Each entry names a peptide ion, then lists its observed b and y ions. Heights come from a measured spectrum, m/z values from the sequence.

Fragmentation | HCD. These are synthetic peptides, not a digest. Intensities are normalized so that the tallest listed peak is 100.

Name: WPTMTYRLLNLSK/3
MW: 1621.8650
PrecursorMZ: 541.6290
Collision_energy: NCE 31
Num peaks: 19
147.113 7 y1
234.145 10 y2
284.139 2 b2
347.229 3 y3
385.187 1 b3
461.272 4 y4
503.806 2 y8++
554.330 7 y9++
574.356 2 y5
619.850 18 y10++
638.829 2 b10++
670.374 23 y11++
687.440 4 y6
718.900 100 y12++
738.887 3 b12++
1006.604 2 y8
1107.652 3 y9
1238.693 2 y10
1339.740 1 y11

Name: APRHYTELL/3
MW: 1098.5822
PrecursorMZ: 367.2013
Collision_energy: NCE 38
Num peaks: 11
132.102 63 y1
169.097 4 b2
231.632 14 b4++
313.164 12 b5++
325.198 37 b3
363.688 13 b6++
428.209 4 b7++
462.257 100 b4
625.320 13 b5
726.368 7 b6
855.411 9 b7

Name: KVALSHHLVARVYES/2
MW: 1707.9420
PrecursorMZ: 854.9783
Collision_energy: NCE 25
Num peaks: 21
412.292 10 b4
499.324 11 b5
606.870 19 b11++
636.383 18 b6
653.325 9 y5
656.404 31 b12++
705.878 12 y12++
724.362 19 y6
737.936 41 b13++
741.397 62 y13++
773.442 14 b7
790.931 40 y14++
802.457 100 b14++
823.431 35 y7
886.526 22 b8
936.515 28 y8
985.594 17 b9
1056.631 6 b10
1073.574 50 y9
1210.633 22 y10
1297.665 15 y11

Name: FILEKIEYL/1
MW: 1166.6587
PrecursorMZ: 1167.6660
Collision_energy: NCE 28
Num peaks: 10
261.160 19 b2
374.244 20 b3
503.286 36 b4
631.381 39 b5
665.387 22 y5
744.465 100 b6
794.429 16 y6
873.508 78 b7
907.513 15 y7
1036.571 70 b8

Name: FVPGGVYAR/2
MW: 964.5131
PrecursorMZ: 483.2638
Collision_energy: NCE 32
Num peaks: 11
175.119 3 y1
246.156 1 y2
247.144 6 b2
360.195 100 y7++
409.219 8 y3
409.730 1 y8++
508.288 2 y4
565.309 16 y5
622.331 55 y6
719.383 62 y7
818.452 1 y8

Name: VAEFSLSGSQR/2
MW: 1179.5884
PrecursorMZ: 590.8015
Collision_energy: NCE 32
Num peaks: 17
171.113 72 b2
175.119 12 y1
300.155 42 b3
303.178 3 y2
390.210 7 y3
441.227 4 y8++
447.224 45 b4
447.231 45 y4
534.256 95 b5
534.263 95 y5
647.340 50 b6
647.347 50 y6
734.372 100 b7
734.379 100 y7
881.448 71 y8
1010.490 37 y9
1081.527 18 y10

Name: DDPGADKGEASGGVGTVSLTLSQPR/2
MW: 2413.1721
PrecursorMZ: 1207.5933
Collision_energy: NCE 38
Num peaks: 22
175.119 26 y1
272.172 41 y2
385.135 23 b4
400.230 15 y3
456.173 17 b5
487.262 29 y4
600.346 30 y5
701.394 36 y6
814.478 17 y7
901.510 57 y8
922.497 16 y19++
1000.579 22 y9
1092.566 19 y23++
1101.626 11 y10
1158.648 100 y11
1257.716 19 y12
1314.738 35 y13
1371.759 65 y14
1458.791 74 y15
1529.828 67 y16
1658.871 27 y17
1715.892 68 y18

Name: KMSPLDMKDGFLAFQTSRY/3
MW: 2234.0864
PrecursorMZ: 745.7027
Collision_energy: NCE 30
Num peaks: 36
182.081 65 y1
260.143 28 b2
327.664 4 y5++
338.182 6 y2
347.175 38 b3
401.198 6 y6++
425.214 15 y3
493.259 5 y8++
523.754 9 b9++
526.262 42 y4
552.265 4 b10++
557.312 10 b5
625.799 9 b11++
654.321 64 y5
672.339 34 b6
682.341 16 b12++
716.865 9 y12++
717.860 18 b13++
782.385 21 y13++
791.394 4 b14++
801.389 89 y6
803.379 17 b7
839.898 8 y14++
855.423 7 b15++
872.426 100 y7
896.440 9 y15++
931.474 7 b8
944.967 47 y16++
985.510 33 y8
988.483 62 y17++
1027.514 3 b18++
1046.501 5 b9
1054.003 21 y18++
1132.579 7 y9
1189.600 14 y10
1304.627 12 y11

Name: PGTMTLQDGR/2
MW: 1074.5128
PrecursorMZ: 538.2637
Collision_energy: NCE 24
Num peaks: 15
155.081 49 b2
175.119 11 y1
232.140 82 y2
256.129 52 b3
347.167 20 y3
387.170 28 b4
461.227 12 y8++
475.226 48 y4
488.217 11 b5
588.310 55 y5
689.358 100 y6
820.398 57 y7
844.387 60 b8
921.446 92 y8
978.467 74 y9

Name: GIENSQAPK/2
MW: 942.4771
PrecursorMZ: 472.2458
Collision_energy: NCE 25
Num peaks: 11
147.113 4 y1
171.113 54 b2
244.166 53 y2
300.155 8 b3
315.203 17 y3
387.193 12 y7++
443.261 7 y4
530.293 16 y5
644.336 45 y6
700.326 6 b7
773.379 100 y7